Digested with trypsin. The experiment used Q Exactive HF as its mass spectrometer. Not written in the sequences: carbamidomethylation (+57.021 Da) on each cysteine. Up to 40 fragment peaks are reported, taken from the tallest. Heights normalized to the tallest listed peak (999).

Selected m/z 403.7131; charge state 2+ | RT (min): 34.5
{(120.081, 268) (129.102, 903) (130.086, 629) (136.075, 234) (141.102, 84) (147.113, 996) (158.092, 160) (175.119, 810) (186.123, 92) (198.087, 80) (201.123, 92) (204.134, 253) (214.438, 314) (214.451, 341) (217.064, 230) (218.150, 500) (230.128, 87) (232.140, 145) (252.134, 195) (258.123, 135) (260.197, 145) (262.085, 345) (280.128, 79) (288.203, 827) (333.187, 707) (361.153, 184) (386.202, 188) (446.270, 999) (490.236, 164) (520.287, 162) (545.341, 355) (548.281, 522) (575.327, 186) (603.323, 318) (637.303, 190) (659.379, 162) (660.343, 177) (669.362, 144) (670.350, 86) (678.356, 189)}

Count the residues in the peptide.
7 amino acid residues.

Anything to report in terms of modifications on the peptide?
Yes, it bears oxidation on M1.

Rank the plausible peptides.
1. M[Oxidation]NVITGR 0.99

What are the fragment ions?
158.092 → y1-NH3
175.119 → y1
198.087 → b2-CH4SO
232.140 → y2
262.085 → b2
333.187 → y3
361.153 → b3
446.270 → y4
545.341 → y5
659.379 → y6

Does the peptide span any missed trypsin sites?
Zero.